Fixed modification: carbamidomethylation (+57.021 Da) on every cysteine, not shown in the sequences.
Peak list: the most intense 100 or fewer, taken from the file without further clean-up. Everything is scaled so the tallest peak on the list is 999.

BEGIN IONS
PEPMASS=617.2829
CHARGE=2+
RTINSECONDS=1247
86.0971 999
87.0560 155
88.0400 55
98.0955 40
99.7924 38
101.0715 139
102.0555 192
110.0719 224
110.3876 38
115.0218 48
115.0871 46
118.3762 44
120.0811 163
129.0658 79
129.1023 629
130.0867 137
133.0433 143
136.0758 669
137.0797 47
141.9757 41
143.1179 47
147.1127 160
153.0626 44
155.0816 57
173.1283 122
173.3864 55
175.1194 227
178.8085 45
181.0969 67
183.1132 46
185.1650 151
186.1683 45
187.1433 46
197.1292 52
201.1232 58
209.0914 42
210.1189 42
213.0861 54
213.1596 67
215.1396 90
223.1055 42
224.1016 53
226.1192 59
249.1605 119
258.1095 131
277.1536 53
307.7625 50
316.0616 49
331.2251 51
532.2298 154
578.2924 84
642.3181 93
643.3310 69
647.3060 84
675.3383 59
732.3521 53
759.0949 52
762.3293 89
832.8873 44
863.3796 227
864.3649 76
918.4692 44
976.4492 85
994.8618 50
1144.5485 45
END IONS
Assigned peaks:
  175.1194 y1
  647.3060 y5
  762.3293 y6
  863.3796 y7
  976.4492 y8
  129.0658 b2
  258.1095 b3
  101.0715 a2
  86.0971 imm L/I
  88.0400 imm D
  102.0555 imm E
Candidate peptides: {"AGELTDEEVDR": "99%"}
Modified residues: none | Calculated monoisotopic mass: 1232.5521 Da | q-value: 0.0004 | Taxon: Elysia crispata | Precursor neutral mass: 1232.551 Da

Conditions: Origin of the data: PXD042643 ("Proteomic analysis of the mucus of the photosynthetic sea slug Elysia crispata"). Source species: Elysia crispata. The study characterises the protein composition of mucus secreted by the photosynthetic sea slug Elysia crispata. Mucus was collected from laboratory-reared adults as three pooled samples (seven animals each) to assess sampling reproducibility and annotate mucus protein functions. Conditions of this sample: material: mucus; time: adult. Peptides were produced with trypsin as the protease. Acquired on Q Exactive with HCD.